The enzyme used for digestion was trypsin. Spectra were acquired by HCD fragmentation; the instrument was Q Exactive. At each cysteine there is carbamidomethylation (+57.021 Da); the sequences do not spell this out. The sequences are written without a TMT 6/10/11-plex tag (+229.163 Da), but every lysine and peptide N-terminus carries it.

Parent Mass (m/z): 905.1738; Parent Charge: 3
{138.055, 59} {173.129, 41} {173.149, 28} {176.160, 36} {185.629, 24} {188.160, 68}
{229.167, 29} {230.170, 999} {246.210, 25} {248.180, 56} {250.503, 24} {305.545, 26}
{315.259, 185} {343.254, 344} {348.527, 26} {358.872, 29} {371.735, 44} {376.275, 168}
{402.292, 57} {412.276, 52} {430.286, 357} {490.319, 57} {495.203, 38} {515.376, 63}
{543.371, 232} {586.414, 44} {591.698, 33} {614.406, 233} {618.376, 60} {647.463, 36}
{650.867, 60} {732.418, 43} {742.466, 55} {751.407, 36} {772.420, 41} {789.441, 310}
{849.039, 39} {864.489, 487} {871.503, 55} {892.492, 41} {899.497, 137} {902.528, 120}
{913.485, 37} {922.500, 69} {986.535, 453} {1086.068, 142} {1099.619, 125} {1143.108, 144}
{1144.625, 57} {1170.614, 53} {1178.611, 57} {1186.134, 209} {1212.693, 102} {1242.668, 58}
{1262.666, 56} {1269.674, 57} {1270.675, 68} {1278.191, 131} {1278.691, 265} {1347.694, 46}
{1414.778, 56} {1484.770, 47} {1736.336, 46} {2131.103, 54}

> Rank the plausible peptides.
1. LSLAQEDLISNRNQIGNQNK [confident]

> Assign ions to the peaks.
230.170  intact tag
315.259  a1
343.254  b1
376.275  y1
402.292  a2
412.276  b2-H2O
430.286  b2
490.319  y2
515.376  a3
543.371  b3
586.414  a4
614.406  b4
618.376  y3
650.867  y9++
732.418  y4
742.466  b5
751.407  y11++
772.420  y5-NH3
789.441  y5
864.489  y13++
871.503  b6
899.497  precursor-NH3+++
902.528  y6
913.485  y14-NH3++
986.535  b7
1086.068  y17++
1099.619  b8
1144.625  y8
1186.134  y19++
1212.693  b9
1414.778  y10
1484.770  y11-NH3

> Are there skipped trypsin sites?
Yes, 1; the enzyme did not cut after R12.

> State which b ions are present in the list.
b1, b2, b3, b4, b5, b6, b7, b8 and b9.